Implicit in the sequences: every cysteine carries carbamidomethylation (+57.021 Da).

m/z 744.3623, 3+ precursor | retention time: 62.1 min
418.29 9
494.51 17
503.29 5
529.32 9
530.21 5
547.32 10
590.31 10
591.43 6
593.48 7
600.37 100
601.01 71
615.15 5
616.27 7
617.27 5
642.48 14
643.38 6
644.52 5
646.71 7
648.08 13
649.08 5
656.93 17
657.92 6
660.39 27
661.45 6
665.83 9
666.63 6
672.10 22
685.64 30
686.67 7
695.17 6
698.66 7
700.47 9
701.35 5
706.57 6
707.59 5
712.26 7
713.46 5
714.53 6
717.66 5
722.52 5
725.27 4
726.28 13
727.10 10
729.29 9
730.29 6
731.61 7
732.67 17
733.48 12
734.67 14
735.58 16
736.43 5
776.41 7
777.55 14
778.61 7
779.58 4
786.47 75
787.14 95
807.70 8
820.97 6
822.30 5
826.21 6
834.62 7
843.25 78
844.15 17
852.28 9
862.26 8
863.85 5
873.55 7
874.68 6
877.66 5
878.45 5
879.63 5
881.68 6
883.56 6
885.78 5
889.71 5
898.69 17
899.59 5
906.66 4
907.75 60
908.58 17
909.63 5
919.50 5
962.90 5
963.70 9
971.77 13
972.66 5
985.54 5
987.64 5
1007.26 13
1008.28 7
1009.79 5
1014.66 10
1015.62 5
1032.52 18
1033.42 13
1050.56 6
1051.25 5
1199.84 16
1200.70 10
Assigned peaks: [(593.48, "y5"), (706.57, "y6 +L"), (987.64, "y9 +SGH"), (494.51, "y9 2+"), (1199.84, "y11 +PD"), (600.37, "y11 2+"), (656.93, "y12 2+ +I"), (685.64, "y13 2+ +G"), (786.47, "y15 2+ +SN(+0.98)"), (843.25, "y16 2+ +L"), (907.75, "y17 2+ +E"), (971.77, "y18 2+ +Q"), (1007.26, "y19 2+ +A"), (672.10, "y19 3+"), (418.29, "b4"), (547.32, "b5 +E"), (660.39, "b6 +L"), (919.50, "b9 +SN(+0.98)G"), (1032.52, "b10 +I"), (777.55, "y15-H2O 2+"), (898.69, "y17-H2O 2+"), (529.32, "b5-H2O"), (729.29, "b7-H2O"), (648.08, "y12-H2O 2+ or y18 3+"), (661.45, "b6 isotope"), (1033.42, "b10 isotope"), (1200.70, "y11 isotope")]
Assignment: MSAQELSN(+0.98)GIPDSGHLYAALR [very high, 98%]
Theoretical neutral mass: 2230.0688 Da
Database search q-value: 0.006
Protein: Presequence protease, mitochondrial (Pitrm1, A0A0G2K6D5)
Residues: 704-724
Precursor neutral mass: 2230.065 Da
Order not fixed by the main ion series: M1-S2, S7-N8, P11-D12, S13-H15, Y17-R21

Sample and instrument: The sample was obtained from Rattus norvegicus. Membrane protein extraction (Mem-PER kit), urea/thiourea denaturation, DTT/iodoacetamide, acetone precipitation, trypsin digestion, C18 cleanup; nanoLC 2 h gradient, Orbitrap Fusion Lumos, CID MS2 in ion trap; each sample injected twice. Digestion: trypsin. Acquisition instrument: Orbitrap Fusion Lumos. MS2 resolution: low (0.5 m/z tolerance).